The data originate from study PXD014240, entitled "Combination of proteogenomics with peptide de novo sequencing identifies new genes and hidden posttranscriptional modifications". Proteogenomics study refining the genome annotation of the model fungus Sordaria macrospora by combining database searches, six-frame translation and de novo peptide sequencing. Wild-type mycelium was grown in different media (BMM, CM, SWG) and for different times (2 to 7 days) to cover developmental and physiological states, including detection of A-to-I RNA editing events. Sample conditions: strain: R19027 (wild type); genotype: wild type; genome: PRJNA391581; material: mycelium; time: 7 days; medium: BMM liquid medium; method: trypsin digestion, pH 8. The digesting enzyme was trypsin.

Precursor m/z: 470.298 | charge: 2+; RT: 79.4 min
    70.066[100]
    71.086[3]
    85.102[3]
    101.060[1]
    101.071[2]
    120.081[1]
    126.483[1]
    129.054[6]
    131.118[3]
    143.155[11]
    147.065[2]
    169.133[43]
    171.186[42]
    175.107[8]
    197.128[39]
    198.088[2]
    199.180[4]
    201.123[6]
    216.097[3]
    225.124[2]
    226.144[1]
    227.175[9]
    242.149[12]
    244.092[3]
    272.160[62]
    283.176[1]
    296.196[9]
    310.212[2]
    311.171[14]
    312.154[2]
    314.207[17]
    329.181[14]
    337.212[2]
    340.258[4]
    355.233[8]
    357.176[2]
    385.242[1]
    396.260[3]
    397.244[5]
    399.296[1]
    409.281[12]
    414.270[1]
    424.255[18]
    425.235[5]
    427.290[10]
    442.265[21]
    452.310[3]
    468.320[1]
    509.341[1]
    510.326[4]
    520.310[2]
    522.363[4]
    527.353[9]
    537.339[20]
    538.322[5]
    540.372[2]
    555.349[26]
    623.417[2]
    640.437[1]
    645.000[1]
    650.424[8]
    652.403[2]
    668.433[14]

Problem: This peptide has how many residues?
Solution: Residue count: 9.

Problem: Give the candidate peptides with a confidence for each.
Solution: IQSILIPVG
Confidence in the match: 98%

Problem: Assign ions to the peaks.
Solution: {"70.066": "immonium P", "272.160": "y3", "169.133": "PV-CO internal", "197.128": "PV internal", "555.349": "b5", "442.265": "b4", "537.339": "b5-H2O", "424.255": "b4-H2O", "314.207": "SIL internal", "668.433": "b6", "329.181": "b3", "311.171": "b3-H2O", "242.149": "b2", "427.290": "SILI internal", "227.175": "IL internal", "527.353": "a5", "296.196": "SIL-H2O internal", "650.424": "b6-H2O", "175.107": "y2", "201.123": "SI internal", "538.322": "b5-NH3", "425.235": "b4-NH3", "340.258": "ILI internal", "199.180": "IL-CO internal", "216.097": "QS internal", "101.071": "immonium Q", "312.154": "b3-NH3", "198.088": "QS-H2O internal", "225.124": "b2-NH3", "310.212": "IPV internal", "385.242": "y4", "640.437": "a6", "414.270": "a4"}

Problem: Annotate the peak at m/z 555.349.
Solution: That peak, m/z 555.349, is b5: the first 5 residues (IQSIL), charge 1+.

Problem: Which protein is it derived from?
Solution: Proline--tRNA ligase (SMACR_01158, A0A8S8ZFQ8), residues 323 to 331.

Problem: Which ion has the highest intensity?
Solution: Identity of m/z 70.066: immonium P - the immonium ion of proline.

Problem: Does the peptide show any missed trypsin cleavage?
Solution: Count: 0.